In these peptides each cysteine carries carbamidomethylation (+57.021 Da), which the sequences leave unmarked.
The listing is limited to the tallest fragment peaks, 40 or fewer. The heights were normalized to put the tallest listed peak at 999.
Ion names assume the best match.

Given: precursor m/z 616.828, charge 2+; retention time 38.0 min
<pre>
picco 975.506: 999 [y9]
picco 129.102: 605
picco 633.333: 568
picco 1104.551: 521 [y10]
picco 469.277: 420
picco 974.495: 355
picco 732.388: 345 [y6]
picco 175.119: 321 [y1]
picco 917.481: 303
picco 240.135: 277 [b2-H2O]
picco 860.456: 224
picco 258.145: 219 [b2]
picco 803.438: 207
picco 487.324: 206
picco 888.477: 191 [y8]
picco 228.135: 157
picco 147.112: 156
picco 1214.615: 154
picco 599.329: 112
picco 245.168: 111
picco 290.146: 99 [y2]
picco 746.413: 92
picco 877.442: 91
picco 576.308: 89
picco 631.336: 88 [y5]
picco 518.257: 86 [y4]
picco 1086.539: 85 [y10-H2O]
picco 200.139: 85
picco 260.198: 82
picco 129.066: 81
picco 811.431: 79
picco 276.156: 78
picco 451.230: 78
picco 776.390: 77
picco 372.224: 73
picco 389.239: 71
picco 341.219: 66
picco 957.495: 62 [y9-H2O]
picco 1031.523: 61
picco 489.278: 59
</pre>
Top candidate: KESGVTIVEDR, probability 99%
Share of listed intensity explained: 41% | Bond coverage: 8 of 10 | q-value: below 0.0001 | Protein match: ODAD1 central coiled coil region domain-containing protein (g.31973, A0A1B6H0E5) | Position in protein: 299-309 | Measured neutral mass: 1231.641 Da | Stretches of unproven order: G4-V5, V8-E9
Apparently also in the isolation window: EKYDLNPPQK (2+, m/z 616.32): y1 147.112, y3 372.224, y4 469.277, y7 811.431, y8 974.495

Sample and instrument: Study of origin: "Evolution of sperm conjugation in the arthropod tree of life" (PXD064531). Protease for the digest: trypsin. Mass spectrometer: Orbitrap Fusion Lumos.